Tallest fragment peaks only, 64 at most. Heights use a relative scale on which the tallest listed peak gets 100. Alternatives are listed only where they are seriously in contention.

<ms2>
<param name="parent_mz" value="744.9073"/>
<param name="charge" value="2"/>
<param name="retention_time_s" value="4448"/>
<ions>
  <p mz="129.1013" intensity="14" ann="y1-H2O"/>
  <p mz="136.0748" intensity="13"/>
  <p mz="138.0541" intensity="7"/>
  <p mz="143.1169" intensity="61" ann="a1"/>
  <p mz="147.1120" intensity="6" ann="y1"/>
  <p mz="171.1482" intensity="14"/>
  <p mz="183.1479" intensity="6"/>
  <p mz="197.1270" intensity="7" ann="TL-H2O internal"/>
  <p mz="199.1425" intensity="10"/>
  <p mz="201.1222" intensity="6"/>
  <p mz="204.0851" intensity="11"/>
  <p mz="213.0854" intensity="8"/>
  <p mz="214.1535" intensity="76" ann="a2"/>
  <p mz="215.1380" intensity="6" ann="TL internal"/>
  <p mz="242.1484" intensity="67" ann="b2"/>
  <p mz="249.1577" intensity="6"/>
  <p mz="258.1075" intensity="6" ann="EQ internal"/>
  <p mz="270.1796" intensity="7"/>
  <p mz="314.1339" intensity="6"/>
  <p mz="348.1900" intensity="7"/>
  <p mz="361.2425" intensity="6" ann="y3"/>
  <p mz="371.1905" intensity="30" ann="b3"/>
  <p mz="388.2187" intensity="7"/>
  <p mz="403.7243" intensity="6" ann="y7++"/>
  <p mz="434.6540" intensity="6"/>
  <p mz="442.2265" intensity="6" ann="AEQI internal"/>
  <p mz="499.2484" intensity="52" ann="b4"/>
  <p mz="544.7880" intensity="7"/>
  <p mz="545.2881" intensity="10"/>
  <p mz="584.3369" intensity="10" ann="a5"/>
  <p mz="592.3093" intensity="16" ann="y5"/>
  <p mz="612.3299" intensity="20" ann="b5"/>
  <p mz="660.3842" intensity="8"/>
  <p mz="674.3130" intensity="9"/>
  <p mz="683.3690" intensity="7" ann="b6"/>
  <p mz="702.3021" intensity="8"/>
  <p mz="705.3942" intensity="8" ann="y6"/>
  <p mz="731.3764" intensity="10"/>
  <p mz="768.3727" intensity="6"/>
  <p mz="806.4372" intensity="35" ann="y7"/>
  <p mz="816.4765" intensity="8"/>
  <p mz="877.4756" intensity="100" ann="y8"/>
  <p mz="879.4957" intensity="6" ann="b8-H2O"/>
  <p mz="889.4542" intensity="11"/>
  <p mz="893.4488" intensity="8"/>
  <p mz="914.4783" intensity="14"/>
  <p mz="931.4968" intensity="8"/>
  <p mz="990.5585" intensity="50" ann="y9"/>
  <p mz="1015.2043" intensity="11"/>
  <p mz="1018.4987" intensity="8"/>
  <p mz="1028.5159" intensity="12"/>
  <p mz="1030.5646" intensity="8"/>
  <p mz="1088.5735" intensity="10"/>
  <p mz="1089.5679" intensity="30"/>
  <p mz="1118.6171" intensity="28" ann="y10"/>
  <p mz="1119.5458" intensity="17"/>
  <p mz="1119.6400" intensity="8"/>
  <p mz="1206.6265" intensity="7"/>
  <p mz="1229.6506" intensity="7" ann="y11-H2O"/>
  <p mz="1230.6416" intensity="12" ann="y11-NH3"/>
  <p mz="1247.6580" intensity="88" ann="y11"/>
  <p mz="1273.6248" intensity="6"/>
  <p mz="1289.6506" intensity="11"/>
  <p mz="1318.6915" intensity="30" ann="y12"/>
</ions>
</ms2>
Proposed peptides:
1) (cam)-LAEQIATLC(cam)ATLK (80%)

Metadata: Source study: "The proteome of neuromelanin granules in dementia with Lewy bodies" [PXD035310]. In terms of species, the sample is from Homo sapiens. Exploratory study of the proteome of neuromelanin granules and the surrounding substantia nigra tissue, isolated by laser microdissection from post-mortem brains of dementia with Lewy bodies cases and healthy controls. Global label-free data-dependent proteomics was validated by targeted parallel reaction monitoring. Digestion protease: trypsin. For these measurements the instrument was Orbitrap Fusion Lumos and fragmentation was done by HCD.